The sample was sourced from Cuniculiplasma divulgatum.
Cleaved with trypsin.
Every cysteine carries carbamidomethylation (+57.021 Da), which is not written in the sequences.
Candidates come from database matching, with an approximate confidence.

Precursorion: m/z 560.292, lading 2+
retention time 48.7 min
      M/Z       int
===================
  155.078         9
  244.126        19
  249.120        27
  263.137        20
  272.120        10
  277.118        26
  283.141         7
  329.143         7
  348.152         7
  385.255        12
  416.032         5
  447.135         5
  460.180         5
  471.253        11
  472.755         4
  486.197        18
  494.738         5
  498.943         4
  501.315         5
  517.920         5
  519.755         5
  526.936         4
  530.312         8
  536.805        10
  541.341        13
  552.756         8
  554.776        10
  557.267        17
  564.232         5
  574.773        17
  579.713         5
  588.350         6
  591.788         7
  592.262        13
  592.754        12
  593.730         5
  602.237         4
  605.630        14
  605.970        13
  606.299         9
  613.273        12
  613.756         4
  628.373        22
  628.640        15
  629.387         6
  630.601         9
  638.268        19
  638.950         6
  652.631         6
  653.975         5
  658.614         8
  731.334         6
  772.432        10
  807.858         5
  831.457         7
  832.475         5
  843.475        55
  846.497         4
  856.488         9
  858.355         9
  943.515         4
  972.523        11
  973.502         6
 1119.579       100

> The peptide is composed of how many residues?
Residues: 9.

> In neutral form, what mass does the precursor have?
Result 1118.569 Da; calc: (m/z − 1.00728) × 2.

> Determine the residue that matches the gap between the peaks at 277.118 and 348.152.
They sit 71.034 apart, and that matches alanine (A) (residue mass 71.037).

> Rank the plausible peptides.
1) FEAELNQIR [0.99]

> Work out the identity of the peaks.
y4	530.312
y6	772.432
y7	843.475
y8	972.523
b2	277.118
b3	348.152
a2	249.120
prec	1119.579